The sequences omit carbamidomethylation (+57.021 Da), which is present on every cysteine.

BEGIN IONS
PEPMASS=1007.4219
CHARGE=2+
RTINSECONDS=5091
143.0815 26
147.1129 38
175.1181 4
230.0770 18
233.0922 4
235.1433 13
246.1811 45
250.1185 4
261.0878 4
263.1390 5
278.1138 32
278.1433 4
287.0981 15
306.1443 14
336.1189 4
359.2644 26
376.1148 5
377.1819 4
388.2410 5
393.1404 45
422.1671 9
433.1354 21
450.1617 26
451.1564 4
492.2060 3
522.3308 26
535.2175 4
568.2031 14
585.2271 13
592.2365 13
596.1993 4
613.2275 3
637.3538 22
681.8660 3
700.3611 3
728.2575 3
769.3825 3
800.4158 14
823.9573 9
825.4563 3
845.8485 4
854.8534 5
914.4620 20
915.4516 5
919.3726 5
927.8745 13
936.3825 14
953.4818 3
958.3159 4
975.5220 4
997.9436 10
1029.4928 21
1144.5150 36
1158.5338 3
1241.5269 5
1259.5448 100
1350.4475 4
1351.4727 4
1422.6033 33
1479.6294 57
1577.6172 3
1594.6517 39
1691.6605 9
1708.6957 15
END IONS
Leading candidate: (carb)-VYNDGYDDDNYDYIVK
Confidence: confident, 99%
Not ruled out: n/a
PTMs: carbamylation on the N-terminus
Formula: C89H120N20O34
Precursor mass error: +0.8 ppm
Backbone bonds with an ion: 15 of 15
Protein: Dual specificity tyrosine-phosphorylation-regulated kinase 1A (DYRK1A, Q13627)
Precursor neutral mass: 2012.829 Da
Residues the ladder does not order: none
Peak identities: {"y1": 147.11, "y2": 246.18, "y3": 359.26, "y4": 522.33, "y5": 637.35, "y6": 800.42, "y7": 914.46, "y8": 1029.49, "y9": 1144.52, "y10": 1259.54, "y11": 1422.60, "y12": 1479.63, "y13": 1594.65, "y14": 1708.70, "y14++": 854.85, "y15++": 936.38, "b1": 143.08, "b2": 306.14, "b4": 535.22, "b5": 592.24, "y10-H2O": 1241.53, "y13-NH3": 1577.62, "y14-NH3": 1691.66, "y14-H2O++": 845.85, "y15-NH3++": 927.87, "int ND": 230.08, "int YN-CO": 250.12, "int YN": 278.11, "int NDG": 287.10, "int DGY": 336.12, "int YND": 393.14, "int YNDG": 450.16}

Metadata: Organism: Homo sapiens. Sample details: strain: U2OS; treatment: hydroxyurea; time: 24 h; extract: His10-SUMO-2 conjugate purification (denaturing). The digesting enzyme was trypsin. Peptide fragmentation: HCD.